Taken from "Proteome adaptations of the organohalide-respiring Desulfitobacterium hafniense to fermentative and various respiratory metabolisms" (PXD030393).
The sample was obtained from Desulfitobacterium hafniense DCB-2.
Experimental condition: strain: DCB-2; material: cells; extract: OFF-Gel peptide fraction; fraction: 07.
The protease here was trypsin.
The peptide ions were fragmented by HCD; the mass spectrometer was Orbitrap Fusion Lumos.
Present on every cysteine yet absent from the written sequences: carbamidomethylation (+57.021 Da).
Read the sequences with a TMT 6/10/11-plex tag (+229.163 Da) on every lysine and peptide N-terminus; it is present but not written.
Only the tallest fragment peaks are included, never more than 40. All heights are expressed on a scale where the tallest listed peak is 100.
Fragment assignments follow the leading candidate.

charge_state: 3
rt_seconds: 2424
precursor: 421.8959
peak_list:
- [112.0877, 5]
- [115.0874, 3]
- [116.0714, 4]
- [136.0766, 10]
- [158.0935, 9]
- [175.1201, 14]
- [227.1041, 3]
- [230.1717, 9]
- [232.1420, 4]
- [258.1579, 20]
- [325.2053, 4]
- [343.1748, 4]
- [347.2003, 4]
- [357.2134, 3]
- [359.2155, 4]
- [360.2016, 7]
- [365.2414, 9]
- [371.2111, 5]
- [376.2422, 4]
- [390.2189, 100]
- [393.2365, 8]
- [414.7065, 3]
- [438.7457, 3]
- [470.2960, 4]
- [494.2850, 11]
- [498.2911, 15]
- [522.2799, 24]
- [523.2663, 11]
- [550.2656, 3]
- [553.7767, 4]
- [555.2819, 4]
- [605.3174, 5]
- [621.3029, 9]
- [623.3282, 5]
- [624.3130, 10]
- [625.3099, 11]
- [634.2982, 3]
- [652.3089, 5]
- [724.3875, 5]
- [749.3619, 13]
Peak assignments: 175.1201 -> y1, 232.1420 -> y2, 360.2016 -> y3, 523.2663 -> y4, 652.3089 -> y5, 749.3619 -> y6, 359.2155 -> b1, 371.2111 -> b4^2+, 158.0935 -> y1-NH3, 343.1748 -> y3-NH3, 634.2982 -> y5-H2O, 498.2911 -> b2-NH3, 724.3875 -> b4-NH3, 112.0877 -> immonium R-NH3, 136.0766 -> immonium Y, 230.1717 -> tag ion
ID: ERPEYQGR
Assignment confidence: 99%
Not ruled out: none close
Modifications: only the fixed ones; Molecular formula: C51[13C]4H87N16[15N]O17; Calculated mass: 1262.6570 Da; Error: +7.0 ppm; Cleavages seen: 7 of 7; Observed mass: 1262.666 Da; Order not shown by the fragments: none